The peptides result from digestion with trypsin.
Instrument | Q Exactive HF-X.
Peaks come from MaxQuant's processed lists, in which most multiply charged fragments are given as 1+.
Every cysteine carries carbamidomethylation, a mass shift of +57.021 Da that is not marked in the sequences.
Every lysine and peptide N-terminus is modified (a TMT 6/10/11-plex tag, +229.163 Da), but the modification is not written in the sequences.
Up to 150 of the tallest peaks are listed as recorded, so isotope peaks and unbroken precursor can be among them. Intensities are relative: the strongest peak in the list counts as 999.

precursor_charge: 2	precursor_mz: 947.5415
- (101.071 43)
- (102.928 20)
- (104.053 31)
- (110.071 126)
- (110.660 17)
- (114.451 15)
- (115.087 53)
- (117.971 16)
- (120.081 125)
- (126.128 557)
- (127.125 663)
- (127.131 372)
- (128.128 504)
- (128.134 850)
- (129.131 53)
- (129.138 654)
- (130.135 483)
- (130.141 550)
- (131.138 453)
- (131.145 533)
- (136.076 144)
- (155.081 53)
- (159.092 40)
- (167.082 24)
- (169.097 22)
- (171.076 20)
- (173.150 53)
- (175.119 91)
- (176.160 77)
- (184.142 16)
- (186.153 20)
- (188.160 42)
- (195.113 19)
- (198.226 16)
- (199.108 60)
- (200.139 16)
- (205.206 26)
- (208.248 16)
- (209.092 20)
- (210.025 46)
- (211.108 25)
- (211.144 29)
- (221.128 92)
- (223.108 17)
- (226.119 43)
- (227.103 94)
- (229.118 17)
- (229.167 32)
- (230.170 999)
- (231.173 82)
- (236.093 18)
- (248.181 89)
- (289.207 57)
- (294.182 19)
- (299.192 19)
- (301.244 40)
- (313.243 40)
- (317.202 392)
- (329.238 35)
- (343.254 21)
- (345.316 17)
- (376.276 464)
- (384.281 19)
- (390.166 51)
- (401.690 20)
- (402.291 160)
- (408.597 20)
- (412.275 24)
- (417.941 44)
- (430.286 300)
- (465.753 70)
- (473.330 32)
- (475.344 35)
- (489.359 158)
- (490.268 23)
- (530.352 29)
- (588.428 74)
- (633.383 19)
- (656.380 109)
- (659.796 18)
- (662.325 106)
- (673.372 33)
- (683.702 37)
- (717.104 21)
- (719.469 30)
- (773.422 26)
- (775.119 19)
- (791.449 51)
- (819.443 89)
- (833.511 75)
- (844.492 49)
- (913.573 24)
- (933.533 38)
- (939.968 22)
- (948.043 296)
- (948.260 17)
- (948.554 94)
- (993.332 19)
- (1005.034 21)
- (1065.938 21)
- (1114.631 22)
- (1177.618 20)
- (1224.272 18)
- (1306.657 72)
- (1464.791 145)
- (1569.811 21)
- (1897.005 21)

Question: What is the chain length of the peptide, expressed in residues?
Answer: The peptide is 12 residues long.

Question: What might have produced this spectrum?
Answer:
- SLPEYLENMVIK: 0.99

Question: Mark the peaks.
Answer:
m/z 104.05: immonium M
m/z 126.13: tag reporter
m/z 127.13: tag reporter
m/z 127.13: tag reporter
m/z 128.13: tag reporter
m/z 128.13: tag reporter
m/z 129.13: tag reporter
m/z 129.14: tag reporter
m/z 130.14: tag reporter
m/z 130.14: tag reporter
m/z 131.14: tag reporter
m/z 131.15: tag reporter
m/z 136.08: immonium Y
m/z 230.17: intact tag
m/z 231.17: intact tag isotope
m/z 289.21: a1
m/z 317.20: b1
m/z 376.28: y1
m/z 390.17: int. PEY
m/z 402.29: a2
m/z 412.28: b2-H2O
m/z 430.29: b2
m/z 489.36: y2
m/z 588.43: y3
m/z 656.38: b4
m/z 719.47: y4
m/z 791.45: a5
m/z 819.44: b5
m/z 833.51: y5
m/z 1306.66: b9
m/z 1464.79: y10

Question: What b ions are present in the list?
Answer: b1, b2, b4, b5 and b9.

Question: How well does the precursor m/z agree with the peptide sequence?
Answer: The mass error is -0.1 ppm, as the calculated m/z is 947.5416.

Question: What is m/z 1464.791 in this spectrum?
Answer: m/z 1464.791 is identified as y10, representing the last 10 residues (PEYLENMVIK), charge 1+.

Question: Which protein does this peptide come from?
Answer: THO complex subunit 1 (THOC1, Q96FV9), residues 517 to 528.